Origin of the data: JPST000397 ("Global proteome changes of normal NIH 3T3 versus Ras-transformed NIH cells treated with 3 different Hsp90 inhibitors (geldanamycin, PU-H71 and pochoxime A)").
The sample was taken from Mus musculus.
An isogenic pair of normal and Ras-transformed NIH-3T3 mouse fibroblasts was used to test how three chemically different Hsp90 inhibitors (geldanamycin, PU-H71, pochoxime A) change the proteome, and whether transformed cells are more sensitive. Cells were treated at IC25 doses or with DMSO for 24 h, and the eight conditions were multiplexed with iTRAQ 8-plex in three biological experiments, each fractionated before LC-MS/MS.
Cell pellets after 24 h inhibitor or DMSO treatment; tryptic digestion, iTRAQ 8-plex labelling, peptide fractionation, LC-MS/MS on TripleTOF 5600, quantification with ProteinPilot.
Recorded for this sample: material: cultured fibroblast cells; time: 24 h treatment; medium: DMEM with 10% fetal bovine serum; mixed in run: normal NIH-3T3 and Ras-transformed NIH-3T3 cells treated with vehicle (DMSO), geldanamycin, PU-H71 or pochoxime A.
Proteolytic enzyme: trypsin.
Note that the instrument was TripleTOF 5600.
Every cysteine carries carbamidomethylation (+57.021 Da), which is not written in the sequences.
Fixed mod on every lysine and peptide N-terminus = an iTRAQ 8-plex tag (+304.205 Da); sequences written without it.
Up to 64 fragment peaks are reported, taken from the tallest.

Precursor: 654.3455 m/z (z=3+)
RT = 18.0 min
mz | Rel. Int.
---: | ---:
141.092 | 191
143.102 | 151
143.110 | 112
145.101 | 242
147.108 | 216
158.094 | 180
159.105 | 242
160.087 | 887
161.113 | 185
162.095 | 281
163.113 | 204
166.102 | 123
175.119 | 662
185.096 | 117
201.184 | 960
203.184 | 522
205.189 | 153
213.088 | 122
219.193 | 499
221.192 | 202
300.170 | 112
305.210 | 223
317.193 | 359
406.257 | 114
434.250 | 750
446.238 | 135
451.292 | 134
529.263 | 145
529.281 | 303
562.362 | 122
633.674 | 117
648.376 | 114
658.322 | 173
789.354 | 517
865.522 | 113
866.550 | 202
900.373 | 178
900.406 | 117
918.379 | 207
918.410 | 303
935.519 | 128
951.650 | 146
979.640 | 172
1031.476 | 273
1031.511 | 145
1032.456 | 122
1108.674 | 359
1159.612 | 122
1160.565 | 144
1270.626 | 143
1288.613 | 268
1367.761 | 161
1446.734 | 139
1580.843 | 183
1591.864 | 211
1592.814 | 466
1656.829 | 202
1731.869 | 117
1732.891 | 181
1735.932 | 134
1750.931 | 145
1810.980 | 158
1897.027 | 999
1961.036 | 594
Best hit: EKLEM(+15.99)EMEAAR (0.75); or EKLEMEM(+15.99)EAAR (0.25)
The site of the modification is ambiguous.
Protein match: Non-POU domain-containing octamer-binding protein (Nono, Q99K48)
Position in protein: 296-306
Organism: Mus musculus
Observed mass: 1960.015 Da
Matched peaks (best match):
- 158.094: y1-NH3
- 175.119: y1
- 300.170: y3-NH3
- 305.210: cleaved tag
- 317.193: y3
- 406.257: a1
- 434.250: b1
- 446.238: y4
- 789.354: y7-CH4SO
- 866.550: b2
- 951.650: a3
- 979.640: b3
- 1031.476: y9-CH4SO
- 1108.674: b4
- 1367.761: b6-NH3
- 1580.843: b8-CH4SO
- 1961.036: precursor